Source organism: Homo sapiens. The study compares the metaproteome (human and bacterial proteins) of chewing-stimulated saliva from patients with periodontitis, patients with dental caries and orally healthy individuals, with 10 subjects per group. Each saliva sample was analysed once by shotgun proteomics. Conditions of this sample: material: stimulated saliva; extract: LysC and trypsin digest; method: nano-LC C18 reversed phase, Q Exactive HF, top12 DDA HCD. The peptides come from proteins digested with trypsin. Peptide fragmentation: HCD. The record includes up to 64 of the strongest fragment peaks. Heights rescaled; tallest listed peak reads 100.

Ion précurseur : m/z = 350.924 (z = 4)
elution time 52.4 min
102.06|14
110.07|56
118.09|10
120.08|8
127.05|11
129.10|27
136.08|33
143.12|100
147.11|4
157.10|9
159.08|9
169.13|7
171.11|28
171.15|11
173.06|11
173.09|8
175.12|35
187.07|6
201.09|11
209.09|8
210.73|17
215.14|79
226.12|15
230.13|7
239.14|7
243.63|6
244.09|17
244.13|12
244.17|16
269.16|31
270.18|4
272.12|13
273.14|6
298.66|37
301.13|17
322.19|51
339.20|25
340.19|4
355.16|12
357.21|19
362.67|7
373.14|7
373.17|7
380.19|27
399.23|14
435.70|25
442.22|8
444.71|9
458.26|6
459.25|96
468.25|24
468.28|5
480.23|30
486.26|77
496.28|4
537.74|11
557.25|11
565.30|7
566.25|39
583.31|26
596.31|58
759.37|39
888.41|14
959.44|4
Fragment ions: 175.12 y(1) +R | 322.19 y(2) +F | 459.25 y(3) +H | 230.13 y(3)²⁺ | 596.31 y(4) +H | 298.66 y(4)²⁺ | 759.37 y(5) +Y | 380.19 y(5)²⁺ | 888.41 y(6) +Q(+0.98) | 444.71 y(6)²⁺ | 959.44 y(7) +A | 480.23 y(7)²⁺ | 537.74 y(8)²⁺ +D | 566.25 y(9)²⁺ +G | 171.11 b(2) +AV | 270.18 b(3) +V | 557.25 y(9)-H2O²⁺ | 143.12 a(2) | 129.10 int(VG-CO) | 157.10 int(VG) | 159.08 int(DA-CO) | 173.06 int(GD) | 173.09 int(AQ(+0.98)-CO) | 187.07 int(DA) | 201.09 int(AQ(+0.98)) | 244.09 int(GDA) | 272.12 int(VGD) | 273.14 int(YH-CO) | 301.13 int(YH) | 373.14 int(GDAQ(+0.98)) | 110.07 imm(H) | 120.08 imm(F) | 136.08 imm(Y)
Peptide candidates: {"AVVGDAQ(+0.98)YHHFR": "very high"}
Mods: deamidation on Q7; Calculated monoisotopic mass: 1399.6633 Da; Matched intensity: 62%; Cleavages seen: 10 of 11; Species: Homo sapiens; Order taken from the database: A1-V2